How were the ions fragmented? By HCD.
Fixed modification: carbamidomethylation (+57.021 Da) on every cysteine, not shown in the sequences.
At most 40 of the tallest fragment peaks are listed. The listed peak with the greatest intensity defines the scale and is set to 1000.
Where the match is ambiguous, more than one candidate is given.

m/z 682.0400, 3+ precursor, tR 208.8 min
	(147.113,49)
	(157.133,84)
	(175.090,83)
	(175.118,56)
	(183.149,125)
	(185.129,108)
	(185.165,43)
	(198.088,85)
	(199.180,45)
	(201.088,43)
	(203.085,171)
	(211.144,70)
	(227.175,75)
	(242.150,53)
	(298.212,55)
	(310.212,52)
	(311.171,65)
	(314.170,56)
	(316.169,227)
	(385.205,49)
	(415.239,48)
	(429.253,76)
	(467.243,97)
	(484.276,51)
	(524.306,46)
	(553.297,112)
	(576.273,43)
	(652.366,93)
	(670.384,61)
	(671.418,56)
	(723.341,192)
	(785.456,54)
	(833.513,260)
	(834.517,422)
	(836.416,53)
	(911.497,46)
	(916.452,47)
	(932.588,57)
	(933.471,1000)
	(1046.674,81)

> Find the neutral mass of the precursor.
Applying (m/z − 1.00728) × 3 yields 2043.098 Da.

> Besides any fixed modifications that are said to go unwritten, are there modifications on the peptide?
No modifications to list.

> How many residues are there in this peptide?
19 residues.

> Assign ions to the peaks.
a2+ = 157.133 | y1+ = 175.118 | int. IP-CO = 183.149 | b2+ = 185.129 | int. AE = 201.088 | int. IP = 211.144 | int. IQ = 242.150 | b3+ = 314.170 | b4+ = 385.205 | y8++ = 467.243 | b5+ = 484.276 | b6-H2O+ = 553.297 | y5+ = 576.273 | b7-H2O+ = 652.366 | b7+ = 670.384 | y6+ = 723.341 | y7+ = 836.416 | y8-NH3+ = 916.452 | y8+ = 933.471

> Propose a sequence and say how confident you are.
  LAEAVSVIQSIPIFNETGR (99%)

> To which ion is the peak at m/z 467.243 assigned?
mz=467.243; ion=y8++; description=the last 8 residues (PIFNETGR), charge 2+

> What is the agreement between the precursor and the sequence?
Against the calculated m/z of 682.0406, the error is -0.9 ppm.